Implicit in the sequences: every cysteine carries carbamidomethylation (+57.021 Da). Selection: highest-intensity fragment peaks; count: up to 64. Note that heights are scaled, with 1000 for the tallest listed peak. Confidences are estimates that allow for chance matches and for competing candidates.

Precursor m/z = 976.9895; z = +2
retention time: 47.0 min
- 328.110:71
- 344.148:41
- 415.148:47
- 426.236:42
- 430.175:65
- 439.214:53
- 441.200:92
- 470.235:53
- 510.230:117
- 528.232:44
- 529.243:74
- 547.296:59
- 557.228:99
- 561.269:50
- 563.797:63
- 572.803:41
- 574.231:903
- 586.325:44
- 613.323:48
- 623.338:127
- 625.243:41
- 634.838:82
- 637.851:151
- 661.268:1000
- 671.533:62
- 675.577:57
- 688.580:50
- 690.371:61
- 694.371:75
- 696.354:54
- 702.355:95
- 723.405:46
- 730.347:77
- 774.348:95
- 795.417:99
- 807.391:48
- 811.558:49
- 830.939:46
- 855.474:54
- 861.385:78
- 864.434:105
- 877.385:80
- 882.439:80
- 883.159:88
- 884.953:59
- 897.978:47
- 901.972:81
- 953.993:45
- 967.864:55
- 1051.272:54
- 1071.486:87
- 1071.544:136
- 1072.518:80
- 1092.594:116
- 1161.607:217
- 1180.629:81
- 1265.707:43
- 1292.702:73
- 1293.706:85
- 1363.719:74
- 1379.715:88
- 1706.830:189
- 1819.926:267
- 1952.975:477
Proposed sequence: IAMHVAATSPLSLSPDDLD
Assignment confidence: very high
Mods: none
Calculated monoisotopic mass: 1951.9561 Da
Explained intensity: 56%
Cleavages seen: 10 of 18
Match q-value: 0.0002
Protein: Elongation factor Ts (tsf, B8GWS2)
Residues: 192-210
Organism: Caulobacter vibrioides
Precursor neutral mass: 1951.964 Da
Stretches of unproven order: I1-A6, P10-L11, P15-D17
Peak assignments: y3-H2O = 344.15 | int. SPDD = 415.15 | int. AMHV = 439.21 | int. PDDL = 441.20 | y5 = 574.23 | b6 = 623.34 | b13-H2O++ = 637.85 | y6 = 661.27 | b14++ = 690.37 | b7 = 694.37 | y7 = 774.35 | b8 = 795.42 | y8 = 861.39 | b9-H2O = 864.43 | b9 = 882.44 | b11 = 1092.59 | b12-H2O = 1161.61 | b13 = 1292.70 | b13 isotope = 1293.71 | b14 = 1379.72 | b17 = 1706.83 | b18 = 1819.93

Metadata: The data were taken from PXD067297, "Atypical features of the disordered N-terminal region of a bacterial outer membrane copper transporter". The sample was prepared from Caulobacter vibrioides NA1000. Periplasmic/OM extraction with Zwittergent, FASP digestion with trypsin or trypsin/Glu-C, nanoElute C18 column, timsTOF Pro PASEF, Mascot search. Sample details: strain: NA1000; medium: PYE. Digested with trypsin. MS instrument: timsTOF Pro.